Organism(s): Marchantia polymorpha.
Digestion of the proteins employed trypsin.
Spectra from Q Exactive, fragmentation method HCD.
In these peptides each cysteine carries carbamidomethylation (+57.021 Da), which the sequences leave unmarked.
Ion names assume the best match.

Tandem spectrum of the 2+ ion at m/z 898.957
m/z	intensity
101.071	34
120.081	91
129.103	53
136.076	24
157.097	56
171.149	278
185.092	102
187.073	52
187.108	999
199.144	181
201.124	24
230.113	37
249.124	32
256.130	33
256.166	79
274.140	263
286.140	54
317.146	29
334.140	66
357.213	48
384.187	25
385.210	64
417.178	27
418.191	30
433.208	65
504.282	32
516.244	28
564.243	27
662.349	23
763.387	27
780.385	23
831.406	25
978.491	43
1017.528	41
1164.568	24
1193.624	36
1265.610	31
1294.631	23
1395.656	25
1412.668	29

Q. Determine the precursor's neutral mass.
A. 1795.899 Da, the result of (m/z minus 1.00728) times 2.

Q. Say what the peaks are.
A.
101.071: Q immonium
120.081: F immonium
129.103: internal VG-CO
157.097: internal VG
171.149: a2
185.092: internal SP
187.073: internal GE
187.108: y2
199.144: b2
230.113: internal TQ
249.124: internal FT
256.130: y3-H2O
256.166: b3
274.140: y3
286.140: internal VGE
317.146: internal TQS
334.140: internal GEF
357.213: a4
384.187: y4-H2O
385.210: b4
418.191: internal TTQS
433.208: internal VGEF
1017.528: y10
1193.624: b11

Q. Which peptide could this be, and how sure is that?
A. VVGEFTFGDKLTTQSPA 99%

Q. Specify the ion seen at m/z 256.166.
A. The signal at m/z 256.166 is annotated b3: the first 3 residues (VVG), charge 1+.